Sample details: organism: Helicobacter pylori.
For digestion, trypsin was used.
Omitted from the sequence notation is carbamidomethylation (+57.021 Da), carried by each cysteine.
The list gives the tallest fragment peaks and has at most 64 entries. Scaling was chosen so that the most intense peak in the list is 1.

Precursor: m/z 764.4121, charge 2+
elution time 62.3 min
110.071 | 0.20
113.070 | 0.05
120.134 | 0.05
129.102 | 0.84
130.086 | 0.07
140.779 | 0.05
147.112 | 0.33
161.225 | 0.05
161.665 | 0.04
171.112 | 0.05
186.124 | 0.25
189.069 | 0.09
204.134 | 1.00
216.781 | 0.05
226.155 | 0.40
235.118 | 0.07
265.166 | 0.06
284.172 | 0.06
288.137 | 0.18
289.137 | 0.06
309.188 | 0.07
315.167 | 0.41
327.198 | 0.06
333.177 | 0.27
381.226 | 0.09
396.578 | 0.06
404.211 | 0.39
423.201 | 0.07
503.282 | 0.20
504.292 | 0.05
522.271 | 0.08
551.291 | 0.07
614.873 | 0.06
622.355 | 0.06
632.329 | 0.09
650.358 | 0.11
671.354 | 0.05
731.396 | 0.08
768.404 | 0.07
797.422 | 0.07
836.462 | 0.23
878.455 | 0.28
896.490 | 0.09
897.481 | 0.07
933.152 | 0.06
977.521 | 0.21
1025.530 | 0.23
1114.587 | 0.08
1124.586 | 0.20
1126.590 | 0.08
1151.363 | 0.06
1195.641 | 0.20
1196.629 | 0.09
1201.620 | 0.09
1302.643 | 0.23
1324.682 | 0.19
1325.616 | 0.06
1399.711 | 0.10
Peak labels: 147.112 -> y1 +K | 204.134 -> y2 +G | 333.177 -> y3 +E | 404.211 -> y4 +A | 503.282 -> y5 +V | 632.329 -> y6 +E | 731.396 -> y7 +V | 878.455 -> y8 +F | 977.521 -> y9 +V | 1114.587 -> y10 +H | 1201.620 -> y11 +S | 1302.643 -> y12 +T | 1399.711 -> y13 +P | 226.155 -> b2 +KP | 327.198 -> b3 +T | 551.291 -> b5 +SH | 650.358 -> b6 +V | 797.422 -> b7 +F | 896.490 -> b8 +V | 1025.530 -> b9 +E | 1124.586 -> b10 +V | 1195.641 -> b11 +A | 1324.682 -> b12 +E | 129.102 -> y1-H2O | 130.086 -> y1-NH3 | 186.124 -> y2-H2O | 315.167 -> y3-H2O | 309.188 -> b3-H2O | 171.112 -> internal VA | 110.071 -> Imm-H
Best hit: KPTSHVFVEVAEGK, 99%
Chemical formula: C69H110N18O21
Precursor error: +0.2 ppm
Matched intensity: 77%
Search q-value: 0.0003
Taxon: Helicobacter pylori